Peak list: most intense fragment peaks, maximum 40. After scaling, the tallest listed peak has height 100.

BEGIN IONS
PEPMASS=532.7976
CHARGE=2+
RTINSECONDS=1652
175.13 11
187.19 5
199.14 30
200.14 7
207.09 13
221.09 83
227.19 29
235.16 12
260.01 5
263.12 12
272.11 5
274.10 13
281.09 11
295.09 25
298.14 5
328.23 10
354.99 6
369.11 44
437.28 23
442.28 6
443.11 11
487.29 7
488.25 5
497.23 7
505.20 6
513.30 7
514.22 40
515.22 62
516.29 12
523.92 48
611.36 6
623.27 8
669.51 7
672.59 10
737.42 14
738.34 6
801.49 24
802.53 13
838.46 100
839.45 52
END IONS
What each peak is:
838.46  y6
839.45  y6 M+1
523.92  parent-H2O²⁺
369.11  y5²⁺
199.14  a2
227.19  b2
437.28  y3
737.42  y5
274.10  y2
175.13  y1
328.23  b3
623.27  y4
738.34  y5 M+1
442.28  b4
611.36  b5-NH3
Possible sequences:
#1 ILTNWYVR (0.99)
Elemental formula: C51H77N13O12 | Cleavages seen: 6 of 7 | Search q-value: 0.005 | Protein match: Isoleucine--tRNA ligase, cytoplasmic (IARS1, P41252) | Protein positions: 729-736 | Taxon: Homo sapiens

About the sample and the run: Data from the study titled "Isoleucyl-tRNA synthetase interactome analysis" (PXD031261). The sample is from Homo sapiens. Conditions of this sample: strain: HEK293T; material: cells; extract: anti-Flag affinity purification eluate, in-gel tryptic digest. Digested with trypsin. Spectra were recorded on Orbitrap Fusion Lumos using CID fragmentation. The fragment scans are low resolution (about ±0.5 m/z).